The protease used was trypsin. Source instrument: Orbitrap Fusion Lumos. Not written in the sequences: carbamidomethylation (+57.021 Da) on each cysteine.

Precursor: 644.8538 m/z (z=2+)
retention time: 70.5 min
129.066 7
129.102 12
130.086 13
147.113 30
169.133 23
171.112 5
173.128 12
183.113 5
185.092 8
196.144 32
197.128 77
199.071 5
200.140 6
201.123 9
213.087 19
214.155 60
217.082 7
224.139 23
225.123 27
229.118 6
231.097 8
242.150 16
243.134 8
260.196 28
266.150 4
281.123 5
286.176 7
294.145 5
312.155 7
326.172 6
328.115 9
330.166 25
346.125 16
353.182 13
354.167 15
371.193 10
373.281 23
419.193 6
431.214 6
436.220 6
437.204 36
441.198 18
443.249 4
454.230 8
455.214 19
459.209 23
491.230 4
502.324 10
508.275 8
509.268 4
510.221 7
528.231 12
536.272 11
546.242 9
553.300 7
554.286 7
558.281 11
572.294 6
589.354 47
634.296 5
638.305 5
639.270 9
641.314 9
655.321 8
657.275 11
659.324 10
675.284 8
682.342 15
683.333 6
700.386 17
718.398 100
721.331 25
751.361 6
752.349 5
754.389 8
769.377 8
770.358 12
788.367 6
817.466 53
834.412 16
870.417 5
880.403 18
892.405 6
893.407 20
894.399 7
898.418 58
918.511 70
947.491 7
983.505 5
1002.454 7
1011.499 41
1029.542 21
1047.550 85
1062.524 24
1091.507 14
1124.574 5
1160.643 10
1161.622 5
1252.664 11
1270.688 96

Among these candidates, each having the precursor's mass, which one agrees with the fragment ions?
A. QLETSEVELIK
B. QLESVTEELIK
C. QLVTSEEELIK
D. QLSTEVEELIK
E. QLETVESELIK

Answer: E, QLETVESELIK. A count of matched b and y ions gives 10 for A, 9 for B, 7 for C, 7 for D and 12 for E.

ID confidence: firm
Annotation: 718.398 y6; 1047.550 y9; 918.511 y8; 214.155 a2; 898.418 b8-H2O; 817.466 y7; 589.354 y5; 1011.499 b9-H2O; 147.113 y1; 260.196 y2; 225.123 b2-NH3; 330.166 ETV internal; 459.209 ETVE internal; 224.139 b2-H2O; 373.281 y3; 1029.542 y9-H2O; 455.214 b4-NH3; 213.087 ET-H2O internal; 700.386 y6-H2O; 242.150 b2; 346.125 ESE internal; 354.167 b3-NH3; 682.342 b6-H2O; 353.182 b3-H2O; 130.086 y1-NH3; 173.128 TV-CO internal; 770.358 b7-NH3; 129.102 y1-H2O; 1160.643 y10; 371.193 b3; 502.324 y4; 328.115 ESE-H2O internal; 201.123 TV internal; 454.230 b4-H2O; 243.134 LE internal; 231.097 ET internal; 769.377 b7-H2O; 312.155 ETV-H2O internal; 554.286 b5-NH3; 553.300 b5-H2O; 217.082 ES internal; 286.176 y5-H2O^2; 229.118 VE internal; 183.113 TV-H2O internal; 1124.574 b10-H2O; 199.071 ES-H2O internal; 443.249 LETV internal